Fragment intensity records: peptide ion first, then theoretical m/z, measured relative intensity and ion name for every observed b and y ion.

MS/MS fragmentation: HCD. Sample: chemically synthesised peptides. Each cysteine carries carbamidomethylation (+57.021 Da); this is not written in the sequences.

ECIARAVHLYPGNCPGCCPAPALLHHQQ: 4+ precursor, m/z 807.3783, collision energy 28
147.076  45 <y1>
275.130  83 <y4(2+)>
290.081  22 <b2>
388.214  45 <y6(2+)>
412.194  217 <y3>
469.237  370 <b8(2+)>
472.259  411 <y8(2+)>
494.582  66 <b13(3+)>
525.779  277 <b9(2+)>
547.926  62 <b14(3+)>
549.253  241 <y4>
556.304  145 <y10(2+)>
599.284  61 <b16(3+)>
607.311  218 <b10(2+)>
636.319  58 <y11(2+)>
652.627  25 <b17(3+)>
662.337  110 <y5>
671.966  65 <y18(3+)>
684.348  59 <b12(2+)>
741.370  230 <b13(2+)>
764.015  21 <y20(3+)>
775.421  125 <y6>
793.372  175 <y14(2+)>
800.408  204 <b7>
821.385  752 <b14(2+)>
846.458  84 <y7>
869.911  32 <b15(2+)>
898.422  245 <b16(2+)>
937.467  135 <b8>
943.511  999 <y8>
958.919  42 <y17(2+)>
978.437  144 <b17(2+)>
1007.446  244 <y18(2+)>
1050.551  171 <b9>
1058.453  153 <b18(2+)>
1088.977  51 <y19(2+)>
1111.601  386 <y10>
1142.498  33 <b20(2+)>
1213.615  475 <b10>
1271.631  59 <y11>
1585.736  20 <y14>

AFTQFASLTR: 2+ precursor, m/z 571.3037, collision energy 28
175.119  63 <y1>
219.113  280 <b2>
276.167  81 <y2>
320.160  120 <b3>
389.251  68 <y3>
411.727  88 <y7(2+)>
448.219  61 <b4>
462.251  240 <y8(2+)>
476.283  275 <y4>
535.785  30 <y9(2+)>
547.320  570 <y5>
595.287  57 <b5>
666.325  14 <b6>
694.388  999 <y6>
822.447  345 <y7>
923.495  571 <y8>

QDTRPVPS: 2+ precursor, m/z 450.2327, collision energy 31
203.103  999 <y2>
244.093  22 <b2>
251.124  9 <b4(2+)>
299.651  14 <b5(2+)>
302.171  7 <y3>
349.185  20 <b6(2+)>
397.711  35 <b7(2+)>
399.224  7 <y4>
501.242  31 <b4>
555.325  17 <y5>
598.294  15 <b5>
656.373  179 <y6>
697.363  271 <b6>
771.400  108 <y7>
794.416  2 <b7>